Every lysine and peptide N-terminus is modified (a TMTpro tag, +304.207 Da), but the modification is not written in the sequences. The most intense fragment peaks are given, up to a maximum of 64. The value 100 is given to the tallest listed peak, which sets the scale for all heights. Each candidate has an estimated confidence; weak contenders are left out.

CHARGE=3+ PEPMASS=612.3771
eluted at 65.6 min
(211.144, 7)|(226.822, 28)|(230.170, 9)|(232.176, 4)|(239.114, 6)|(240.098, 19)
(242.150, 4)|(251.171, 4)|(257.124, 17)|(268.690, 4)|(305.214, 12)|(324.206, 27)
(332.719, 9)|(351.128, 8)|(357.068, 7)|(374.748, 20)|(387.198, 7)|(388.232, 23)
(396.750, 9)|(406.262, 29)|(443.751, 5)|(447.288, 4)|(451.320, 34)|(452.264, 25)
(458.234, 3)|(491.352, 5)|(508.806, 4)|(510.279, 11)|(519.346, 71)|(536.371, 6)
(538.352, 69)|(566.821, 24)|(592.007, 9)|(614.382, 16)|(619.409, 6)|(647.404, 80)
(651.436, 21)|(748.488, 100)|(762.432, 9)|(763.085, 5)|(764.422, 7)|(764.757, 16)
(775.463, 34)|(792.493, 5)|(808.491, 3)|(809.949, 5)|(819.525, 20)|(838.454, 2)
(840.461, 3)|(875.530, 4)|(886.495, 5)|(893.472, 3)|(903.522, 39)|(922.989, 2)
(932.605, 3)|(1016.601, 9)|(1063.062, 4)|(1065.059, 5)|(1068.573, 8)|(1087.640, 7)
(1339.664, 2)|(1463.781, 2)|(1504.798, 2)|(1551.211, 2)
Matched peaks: y1 451.320, y2 538.352, y3 651.436, y4 748.488, y4^2+ 374.748, y5 819.525, y6 932.605, b1 406.262, b2 519.346, b3 647.404, b4 775.463, b5 903.522, b6 1016.601, b7 1087.640, b5-NH3 886.495, a2 491.352, a3 619.409, a5 875.530, int(PL) 211.144, int(LQ) 242.150, int(QQ) 257.124, tag ion 305.214
Interpretation: TLQQQIAPLSK
Probability correct: 0.99
Monoisotopic mass: 1834.1173 Da; Matched intensity: 63%; Protein's organism: Bdellovibrio bacteriovorus; Order not fixed by the main ion series: none

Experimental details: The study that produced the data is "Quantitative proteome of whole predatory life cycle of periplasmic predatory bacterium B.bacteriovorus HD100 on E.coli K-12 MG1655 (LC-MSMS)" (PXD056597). Sample species: Bdellovibrio bacteriovorus HD100. The sample: strain: HD100 and K-12 MG1655; material: cell pellet; genotype: wild type; medium: Ca/HEPES buffer. Proteolysis was carried out with trypsin. Spectra were acquired on Orbitrap Fusion Lumos.